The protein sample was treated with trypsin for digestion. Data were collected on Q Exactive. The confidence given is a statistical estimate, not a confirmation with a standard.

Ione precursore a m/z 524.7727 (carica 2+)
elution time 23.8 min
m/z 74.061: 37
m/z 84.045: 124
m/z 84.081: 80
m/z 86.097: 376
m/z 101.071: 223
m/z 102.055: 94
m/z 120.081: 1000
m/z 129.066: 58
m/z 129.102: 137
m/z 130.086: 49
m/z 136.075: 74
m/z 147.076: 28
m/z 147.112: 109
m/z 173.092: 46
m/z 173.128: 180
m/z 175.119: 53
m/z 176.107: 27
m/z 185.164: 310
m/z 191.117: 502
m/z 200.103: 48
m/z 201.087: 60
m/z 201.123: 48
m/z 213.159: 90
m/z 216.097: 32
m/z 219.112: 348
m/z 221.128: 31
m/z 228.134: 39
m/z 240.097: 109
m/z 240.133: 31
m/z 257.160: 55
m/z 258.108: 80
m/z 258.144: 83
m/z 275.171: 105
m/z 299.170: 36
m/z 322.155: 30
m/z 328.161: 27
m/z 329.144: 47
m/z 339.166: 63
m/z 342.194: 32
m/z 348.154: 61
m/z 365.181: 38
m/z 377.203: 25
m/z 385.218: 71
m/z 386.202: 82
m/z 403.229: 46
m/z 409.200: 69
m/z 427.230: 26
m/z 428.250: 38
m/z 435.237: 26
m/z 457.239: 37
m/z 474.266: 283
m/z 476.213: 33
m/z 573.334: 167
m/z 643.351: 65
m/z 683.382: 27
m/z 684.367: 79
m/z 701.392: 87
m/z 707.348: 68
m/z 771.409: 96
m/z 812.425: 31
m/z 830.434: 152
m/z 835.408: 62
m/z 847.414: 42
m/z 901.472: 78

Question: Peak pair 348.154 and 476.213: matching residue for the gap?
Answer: For a gap of 128.059, the match is glutamine (Q), with residue mass 128.059.

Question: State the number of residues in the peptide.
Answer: Length: 9 residues.

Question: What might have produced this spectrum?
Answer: FAEQVAQQK (very high)

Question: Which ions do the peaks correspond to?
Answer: 84.045 [Imm-E-H2O], 84.081 [Imm-K-NH3], 101.071 [Imm-Q], 102.055 [Imm-E], 120.081 [Imm-F], 129.102 [y1-H2O], 130.086 [y1-NH3], 147.112 [y1], 173.092 [int. AE-CO], 191.117 [a2], 200.103 [int. AQ], 201.087 [int. AE], 219.112 [b2], 228.134 [int. QV], 240.097 [int. EQ-H2O], 257.160 [y2-H2O], 258.108 [int. EQ], 258.144 [y2-NH3], 275.171 [y2], 299.170 [int. QVA], 328.161 [int. AQQ], 329.144 [int. AEQ], 348.154 [b3], 385.218 [y3-H2O], 386.202 [y3-NH3], 403.229 [y3], 427.230 [int. QVAQ], 457.239 [y4-NH3], 474.266 [y4], 476.213 [b4], 573.334 [y5], 684.367 [y6-NH3], 701.392 [y6], 812.425 [y7-H2O], 830.434 [y7], 901.472 [y8]
Likely interfering peptide: IVQSNAIM(ox)R/2 at m/z 524.28, with 175.119 [y1], 213.159 [b2], 322.155 [y2], 428.250 [b4], 435.237 [y3], 707.348 [y6], 835.408 [y7]